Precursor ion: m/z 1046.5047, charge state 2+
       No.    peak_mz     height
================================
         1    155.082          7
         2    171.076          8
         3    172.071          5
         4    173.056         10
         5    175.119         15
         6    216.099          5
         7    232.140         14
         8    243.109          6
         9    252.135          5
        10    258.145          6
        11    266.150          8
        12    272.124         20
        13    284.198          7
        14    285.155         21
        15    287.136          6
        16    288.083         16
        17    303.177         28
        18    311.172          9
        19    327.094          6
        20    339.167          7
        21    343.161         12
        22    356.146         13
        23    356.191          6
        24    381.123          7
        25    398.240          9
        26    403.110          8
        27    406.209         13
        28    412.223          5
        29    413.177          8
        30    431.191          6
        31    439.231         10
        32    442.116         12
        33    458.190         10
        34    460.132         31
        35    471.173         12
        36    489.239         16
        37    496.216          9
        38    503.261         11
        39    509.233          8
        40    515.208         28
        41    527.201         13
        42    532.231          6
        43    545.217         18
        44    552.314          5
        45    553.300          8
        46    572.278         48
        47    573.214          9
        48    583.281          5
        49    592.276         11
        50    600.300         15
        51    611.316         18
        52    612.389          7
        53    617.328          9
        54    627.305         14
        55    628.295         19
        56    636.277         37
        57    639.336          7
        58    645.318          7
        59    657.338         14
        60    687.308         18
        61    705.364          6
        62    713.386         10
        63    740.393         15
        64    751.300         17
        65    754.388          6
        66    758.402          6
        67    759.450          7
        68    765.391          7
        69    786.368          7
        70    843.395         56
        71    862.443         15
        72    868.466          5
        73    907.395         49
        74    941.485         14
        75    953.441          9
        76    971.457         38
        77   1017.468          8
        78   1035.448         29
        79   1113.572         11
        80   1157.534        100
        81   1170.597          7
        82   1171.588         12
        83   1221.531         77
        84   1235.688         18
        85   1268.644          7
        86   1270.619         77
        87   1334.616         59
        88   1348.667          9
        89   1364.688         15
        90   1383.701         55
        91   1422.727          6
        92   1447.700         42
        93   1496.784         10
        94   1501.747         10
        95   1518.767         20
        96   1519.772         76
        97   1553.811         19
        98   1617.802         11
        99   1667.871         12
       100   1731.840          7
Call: TSTANGLLLWQGVDM[Oxidation]GEAGR
ID confidence: very strong, 99%
Other possibilities: none in contention
Modifications: oxidation on M15
Calculated mass: 2091.0055 Da
Observed mass: 2090.995 Da
Order taken from the database: T1-A4, G12-V13, G16-E17
Explained peaks: 1157.534 y11-CH4SO | 1221.531 y11 | 1270.619 y12-CH4SO | 1334.616 y12 | 843.395 y9-CH4SO | 1383.701 y13-CH4SO | 907.395 y9 | 572.278 y6-CH4SO | 1447.700 y13 | 971.457 y10-CH4SO | 636.277 y6 | 1035.448 y10 | 303.177 y3 | 515.208 b6-NH3 | 285.155 internal-NGL | 272.124 b3-H2O | 1553.811 y15-CH4SO | 628.295 b7-NH3 | 687.308 y7-CH4SO | 751.300 y7 | 489.239 y5 | 175.119 y1 | 740.393 b8-H2O | 627.305 b7-H2O | 232.140 y2 | 343.161 b4-H2O | 1617.802 y15 | 458.190 b5-NH3 | 1496.784 y14-CH4SO | 617.328 a7 | 398.240 internal-NGLL | 171.076 b2-H2O | 645.318 b7 | 786.368 y8-CH4SO | 1731.840 y16 | 284.198 internal-GLL | 758.402 b8 | 243.109 internal-ANG | 287.136 internal-TAN | 532.231 b6 | 356.191 internal-ANGL

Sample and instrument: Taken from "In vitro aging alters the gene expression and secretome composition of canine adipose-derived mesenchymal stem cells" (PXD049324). The specimen is from Canis lupus familiaris. Sample conditions: strain: adipose-derived mesenchymal stem cells; material: secretome (conditioned culture medium); health: healthy donor; medium: serum-free DMEM low glucose, 48 h; extract: TCA/deoxycholate protein precipitation, trypsin digest. The peptides result from digestion with trypsin. Analysis was carried out on Q Exactive Plus.